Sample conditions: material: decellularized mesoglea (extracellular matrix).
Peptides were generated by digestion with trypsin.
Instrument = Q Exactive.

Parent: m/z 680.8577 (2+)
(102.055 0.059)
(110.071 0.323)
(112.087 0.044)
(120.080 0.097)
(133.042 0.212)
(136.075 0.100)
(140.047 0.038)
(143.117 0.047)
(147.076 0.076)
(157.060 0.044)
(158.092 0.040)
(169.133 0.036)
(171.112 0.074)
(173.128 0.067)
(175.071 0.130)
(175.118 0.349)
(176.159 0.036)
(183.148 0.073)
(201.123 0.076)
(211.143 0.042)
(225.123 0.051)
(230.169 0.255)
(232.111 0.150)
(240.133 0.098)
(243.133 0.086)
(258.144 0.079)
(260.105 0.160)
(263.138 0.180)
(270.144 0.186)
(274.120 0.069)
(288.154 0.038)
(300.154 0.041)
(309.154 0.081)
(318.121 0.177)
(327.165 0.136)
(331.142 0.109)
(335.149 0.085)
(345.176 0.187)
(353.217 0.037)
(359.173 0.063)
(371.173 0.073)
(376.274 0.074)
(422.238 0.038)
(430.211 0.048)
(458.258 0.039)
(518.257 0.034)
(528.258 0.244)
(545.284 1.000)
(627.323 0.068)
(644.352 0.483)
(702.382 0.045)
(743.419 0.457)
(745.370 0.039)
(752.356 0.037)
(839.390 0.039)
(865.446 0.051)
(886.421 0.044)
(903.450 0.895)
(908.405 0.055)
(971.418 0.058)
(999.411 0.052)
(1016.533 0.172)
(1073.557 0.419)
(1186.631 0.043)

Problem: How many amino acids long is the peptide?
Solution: It contains 12 residues.

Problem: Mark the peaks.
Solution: 175.12 (y1 +R); 335.15 (y2 +C[+57.0215]); 545.28 (y4 +PI); 644.35 (y5 +V); 743.42 (y6 +V); 903.45 (y7 +C[+57.0215]); 1016.53 (y8 +L); 1073.56 (y9 +G); 1186.63 (y10 +L); 175.07 (b2 +SS); 288.15 (b3 +L); 345.18 (b4 +G); 458.26 (b5 +L); 158.09 (y1-NH3); 318.12 (y2-NH3); 528.26 (y4-NH3); 627.32 (y5-NH3); 886.42 (y7-NH3); 157.06 (b2-H2O); 270.14 (b3-H2O); 327.17 (b4-H2O); 147.08 (a2); 143.12 (internal LG-CO); 171.11 (internal LG); 173.13 (internal SL-CO); 183.15 (internal PI-CO); 201.12 (internal SL); 211.14 (internal PI); 232.11 (internal C[+57.0215]V-CO); 240.13 (internal SLG-H2O); 258.14 (internal SLG); 260.11 (internal C[+57.0215]V); 274.12 (internal LC[+57.0215]); 331.14 (internal GLC[+57.0215]); 359.17 (internal C[+57.0215]VV); 371.17 (internal PIC[+57.0215]); 430.21 (internal GLC[+57.0215]V); 112.09 (immonium R-NH3); 133.04 (immonium C(cam))

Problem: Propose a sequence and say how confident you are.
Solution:
- SSLGLC[+57.0215]VVPIC[+57.0215]R (99%)

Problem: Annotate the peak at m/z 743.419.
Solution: m/z 743.419, ion y6, the last 6 residues (VVPICR), charge 1+.

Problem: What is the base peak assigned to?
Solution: You are looking at y4 at m/z 545.284, which corresponds to the last 4 residues (PICR), charge 1+.

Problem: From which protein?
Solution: EGF-like domain-containing protein (NEMVEDRAFT_v1g24372, A7SBY7), residues 20 to 31.